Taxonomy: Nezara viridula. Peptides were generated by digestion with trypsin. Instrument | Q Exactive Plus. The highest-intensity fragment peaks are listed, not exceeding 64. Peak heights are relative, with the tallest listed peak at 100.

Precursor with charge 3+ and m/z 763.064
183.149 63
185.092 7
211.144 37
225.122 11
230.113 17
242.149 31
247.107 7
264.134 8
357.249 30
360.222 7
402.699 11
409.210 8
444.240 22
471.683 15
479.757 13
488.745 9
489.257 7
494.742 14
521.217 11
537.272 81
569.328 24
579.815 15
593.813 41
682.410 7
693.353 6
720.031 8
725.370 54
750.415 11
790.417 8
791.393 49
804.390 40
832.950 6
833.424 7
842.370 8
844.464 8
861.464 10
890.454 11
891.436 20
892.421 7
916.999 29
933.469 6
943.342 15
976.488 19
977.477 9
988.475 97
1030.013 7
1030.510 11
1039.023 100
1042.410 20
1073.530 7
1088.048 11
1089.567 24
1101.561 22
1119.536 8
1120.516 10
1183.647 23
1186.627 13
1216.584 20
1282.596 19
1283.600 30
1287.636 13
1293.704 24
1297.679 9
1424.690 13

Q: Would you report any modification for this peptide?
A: None.

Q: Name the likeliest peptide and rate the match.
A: {"LPPNSILQHADLPSPSMENVK": 0.99}

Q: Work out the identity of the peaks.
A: 360.222 = y3+, 804.390 = y7+, 402.699 = y7++, 988.475 = y9+, 494.742 = y9++, 1101.561 = y10+, 1216.584 = y11+, 1287.636 = y12+, 1424.690 = y13+, 833.424 = y15++, 933.469 = y17++, 1039.023 = y19++, 725.370 = y20+++, 211.144 = b2+, 1186.627 = b11+, 593.813 = b11++, 1030.013 = y19-H2O++, 1030.510 = y19-NH3++, 183.149 = a2+, 185.092 = int. PS, 242.149 = int. LQ